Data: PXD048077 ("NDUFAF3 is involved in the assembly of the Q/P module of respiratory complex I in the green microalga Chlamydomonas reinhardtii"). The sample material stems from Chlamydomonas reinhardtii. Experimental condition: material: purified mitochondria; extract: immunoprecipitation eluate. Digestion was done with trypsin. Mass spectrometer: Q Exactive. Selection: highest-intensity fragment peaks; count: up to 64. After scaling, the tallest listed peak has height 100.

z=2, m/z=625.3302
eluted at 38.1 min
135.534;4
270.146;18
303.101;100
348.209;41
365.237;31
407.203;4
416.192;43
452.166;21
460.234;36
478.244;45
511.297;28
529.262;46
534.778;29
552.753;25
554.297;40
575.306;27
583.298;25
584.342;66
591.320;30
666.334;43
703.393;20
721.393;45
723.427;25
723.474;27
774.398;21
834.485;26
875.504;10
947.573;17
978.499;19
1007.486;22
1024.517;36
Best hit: (ac)-MELLHPTAAPK 0.90
PTMs: acetylation on the N-terminus
Calculated monoisotopic mass: 1248.6536 Da
Mass error: -6.2 ppm
Explained intensity: 44%
From protein: Uncharacterized protein (CHLRE_03g143967v5, A8J383)
Location: 2-12
Precursor neutral mass: 1248.646 Da
Order not shown by the fragments: M1-E2, P6-K11
Fragment assignments: 270.146 -> int. PTA, 303.101 -> b2, 407.203 -> int. HPTA, 416.192 -> b3, 529.262 -> b4, 584.342 -> y6, 666.334 -> b5, 703.393 -> y7-H2O, 721.393 -> y7, 834.485 -> y8, 947.573 -> y9